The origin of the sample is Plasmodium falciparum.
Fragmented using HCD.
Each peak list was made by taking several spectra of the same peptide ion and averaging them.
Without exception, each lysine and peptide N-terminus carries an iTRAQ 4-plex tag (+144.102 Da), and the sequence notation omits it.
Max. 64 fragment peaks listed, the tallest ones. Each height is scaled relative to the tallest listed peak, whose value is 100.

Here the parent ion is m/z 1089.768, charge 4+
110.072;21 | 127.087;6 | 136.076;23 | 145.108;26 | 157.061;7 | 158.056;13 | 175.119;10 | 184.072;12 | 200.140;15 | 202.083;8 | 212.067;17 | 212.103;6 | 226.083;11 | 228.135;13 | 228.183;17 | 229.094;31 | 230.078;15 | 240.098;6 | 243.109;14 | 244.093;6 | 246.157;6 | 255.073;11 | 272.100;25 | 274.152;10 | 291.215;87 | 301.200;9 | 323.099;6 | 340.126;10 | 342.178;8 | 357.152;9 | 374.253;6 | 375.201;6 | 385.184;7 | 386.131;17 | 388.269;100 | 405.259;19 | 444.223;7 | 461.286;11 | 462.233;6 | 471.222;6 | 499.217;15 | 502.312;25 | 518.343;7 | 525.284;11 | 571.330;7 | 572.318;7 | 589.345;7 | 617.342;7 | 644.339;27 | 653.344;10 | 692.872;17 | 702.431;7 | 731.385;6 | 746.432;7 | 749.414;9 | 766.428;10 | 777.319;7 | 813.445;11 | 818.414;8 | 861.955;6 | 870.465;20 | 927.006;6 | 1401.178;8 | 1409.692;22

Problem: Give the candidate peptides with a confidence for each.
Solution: ETSLS[Phospho]PQKENIQNIEQNNINNQYNQNNSNDNPK
Match probability: 0.95
Not ruled out: n/a

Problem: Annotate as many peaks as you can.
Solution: [(136.076, "imm. Y"), (145.108, "tag ion"), (184.072, "int NS-H2O"), (200.140, "int NI-CO"), (202.083, "int NS"), (212.103, "int NP"), (226.083, "int EN-H2O"), (228.135, "int NI"), (229.094, "int NN"), (230.078, "int ND"), (243.109, "int QN"), (244.093, "int EN"), (246.157, "a(1)"), (274.152, "b(1)"), (291.215, "y(1)"), (342.178, "int NNI"), (357.152, "int QNN"), (375.201, "b(2)"), (388.269, "y(2)"), (444.223, "b(3)-H2O"), (462.233, "b(3)"), (502.312, "y(3)"), (571.330, "b(8)-H3PO4++"), (617.342, "y(4)"), (644.339, "b(5)-H3PO4"), (692.872, "b(10)-H3PO4++"), (731.385, "y(5)"), (749.414, "b(11)-H3PO4++"), (813.445, "b(12)-H3PO4++"), (818.414, "y(6)"), (870.465, "b(13)-H3PO4++"), (927.006, "b(14)-H3PO4++")]